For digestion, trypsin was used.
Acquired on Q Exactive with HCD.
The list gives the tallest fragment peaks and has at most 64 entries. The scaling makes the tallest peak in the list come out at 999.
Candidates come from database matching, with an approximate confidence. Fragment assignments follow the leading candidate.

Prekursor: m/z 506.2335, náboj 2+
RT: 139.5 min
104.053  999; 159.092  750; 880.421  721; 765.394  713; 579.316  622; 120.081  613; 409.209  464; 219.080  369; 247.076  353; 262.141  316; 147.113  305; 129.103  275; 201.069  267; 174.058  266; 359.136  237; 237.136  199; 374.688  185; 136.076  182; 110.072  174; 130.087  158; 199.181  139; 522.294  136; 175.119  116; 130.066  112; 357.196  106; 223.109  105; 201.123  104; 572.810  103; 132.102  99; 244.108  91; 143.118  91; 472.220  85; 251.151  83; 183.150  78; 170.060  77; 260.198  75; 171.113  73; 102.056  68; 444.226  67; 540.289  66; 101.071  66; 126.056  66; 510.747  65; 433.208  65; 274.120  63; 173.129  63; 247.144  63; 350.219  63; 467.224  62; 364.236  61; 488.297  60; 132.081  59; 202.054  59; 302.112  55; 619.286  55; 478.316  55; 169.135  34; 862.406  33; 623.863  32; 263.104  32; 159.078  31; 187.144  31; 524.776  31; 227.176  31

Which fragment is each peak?
147.113 y1 | 262.141 y2 | 409.209 y3 | 522.294 y4 | 579.316 y5 | 765.394 y6 | 880.421 y7 | 247.076 b2 | 129.103 y1-18 | 130.087 y1-17 | 374.688 y6-17^2+ | 862.406 y7-18 | 219.080 a2 | 143.118 int(GL-28) | 171.113 int(GL) | 244.108 int(WG) | 263.104 int(FD) | 274.120 int(DW-28) | 302.112 int(DW) | 357.196 int(WGL) | 359.136 int(DWG) | 433.208 int(GLFD) | 472.220 int(DWGL) | 104.053 imm M | 120.081 imm F | 159.092 imm W

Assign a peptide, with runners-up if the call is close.
1. MDWGLFDK (99%)

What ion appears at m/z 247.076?
At m/z 247.076: b2, corresponding to the first 2 residues (MD), charge 1+.

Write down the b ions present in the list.
b2.

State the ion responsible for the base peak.
The ion imm M accounts for m/z 104.053: the immonium ion of methionine.

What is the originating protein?
Solute carrier family 53 member 1 (XPR1, Q9UBH6, Homo sapiens), residues 532 to 539 (shared; other genes: 15).